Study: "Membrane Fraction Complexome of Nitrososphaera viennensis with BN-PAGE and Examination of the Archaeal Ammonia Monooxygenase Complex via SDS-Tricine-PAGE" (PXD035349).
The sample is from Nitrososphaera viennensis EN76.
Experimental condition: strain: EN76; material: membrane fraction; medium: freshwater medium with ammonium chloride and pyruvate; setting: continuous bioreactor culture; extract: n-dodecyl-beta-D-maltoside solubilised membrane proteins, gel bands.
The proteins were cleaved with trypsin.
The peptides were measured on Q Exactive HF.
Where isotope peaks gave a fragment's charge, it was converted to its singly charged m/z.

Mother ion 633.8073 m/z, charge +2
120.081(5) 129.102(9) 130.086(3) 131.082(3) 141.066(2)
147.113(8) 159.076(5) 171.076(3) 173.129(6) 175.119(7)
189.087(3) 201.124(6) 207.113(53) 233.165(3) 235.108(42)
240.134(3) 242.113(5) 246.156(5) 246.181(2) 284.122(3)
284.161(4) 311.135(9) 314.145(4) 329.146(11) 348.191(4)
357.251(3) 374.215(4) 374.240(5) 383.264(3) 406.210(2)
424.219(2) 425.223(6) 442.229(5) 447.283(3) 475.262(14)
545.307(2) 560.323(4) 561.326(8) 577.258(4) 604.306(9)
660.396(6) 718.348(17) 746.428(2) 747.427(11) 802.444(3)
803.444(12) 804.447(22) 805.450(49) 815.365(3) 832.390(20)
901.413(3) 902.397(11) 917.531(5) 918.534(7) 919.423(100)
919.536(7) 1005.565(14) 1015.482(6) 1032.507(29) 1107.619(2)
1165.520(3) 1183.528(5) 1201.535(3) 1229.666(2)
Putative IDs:
#1 SFISNNETQAR, probability 0.99
Modifications: none; Elemental formula: C52H83N17O20; Monoisotopic mass: 1265.6000 Da; Mass error: +0.0 ppm; Intensity explained: 55%; Bonds covered: 9 of 10; Protein match: histidine kinase (NVIE_005590, A0A060HDF3); Protein positions: 6-16; Protein's organism: Nitrososphaera viennensis; Order not fixed by the main ion series: S1-F2
Interpreted peaks: y1 +R (175.119) | y2 +A (246.156) | y3 +Q (374.215) | y4 +T (475.262) | y5 +E (604.306) | y6 +N (718.348) | y7 +N (832.390) | y8 +S (919.423) | y9 +I (1032.507) | b2 +SF (235.108) | b3 +I (348.191) | y7-NH3 (815.365) | y8-H2O (901.413) | y8-NH3 (902.397) | y9-NH3 (1015.482) | a2 (207.113) | IS-CO internal (173.129) | IS internal (201.124) | imm F (120.081)